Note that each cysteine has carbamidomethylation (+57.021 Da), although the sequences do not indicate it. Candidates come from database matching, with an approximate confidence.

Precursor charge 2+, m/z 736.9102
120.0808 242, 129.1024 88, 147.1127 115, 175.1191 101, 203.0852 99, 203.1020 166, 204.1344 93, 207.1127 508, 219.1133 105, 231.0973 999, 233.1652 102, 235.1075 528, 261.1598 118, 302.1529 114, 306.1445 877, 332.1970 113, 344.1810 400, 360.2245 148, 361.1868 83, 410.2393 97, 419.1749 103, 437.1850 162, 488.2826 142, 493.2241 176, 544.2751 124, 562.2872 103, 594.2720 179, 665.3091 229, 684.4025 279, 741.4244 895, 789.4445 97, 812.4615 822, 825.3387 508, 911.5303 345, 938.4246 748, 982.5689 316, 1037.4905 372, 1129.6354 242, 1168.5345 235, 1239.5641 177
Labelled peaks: 147.1127 [y1], 360.2245 [y3], 488.2826 [y4], 684.4025 [y6], 741.4244 [y7], 812.4615 [y8], 911.5303 [y9], 982.5689 [y10], 1129.6354 [y11], 231.0973 [b2], 344.1810 [b3], 562.2872 [b5], 129.1024 [y1-H2O], 544.2751 [b5-H2O], 203.1020 [a2], 219.1133 [internal FA], 233.1652 [internal IF-CO], 261.1598 [internal IF], 332.1970 [internal IFA], 120.0808 [F immonium]
Call: TEIFAVAGPVQNVK (0.99)
Formula: C67H109N17O20
Theoretical neutral mass: 1471.8035 Da
Share of listed intensity explained: 52%
Bond coverage: 10 of 13
Protein match: Polyadenylate-binding protein (A0A0F7ST56)
Residues: 343-356
Organism: Phaffia rhodozyma
Specificity: one end was not made by the enzyme
Residues whose order the peaks leave open: T1-E2, P9-V10, N12-V13

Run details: Species: Phaffia rhodozyma. Sample details: strain: CBS 6938; genotype: wild type; material: cells; time: 12 h culture; extract: K-ε-GG ubiquitin remnant peptide enrichment. Proteolysis: trypsin. Fragmentation: HCD; instrument: Q Exactive HF-X.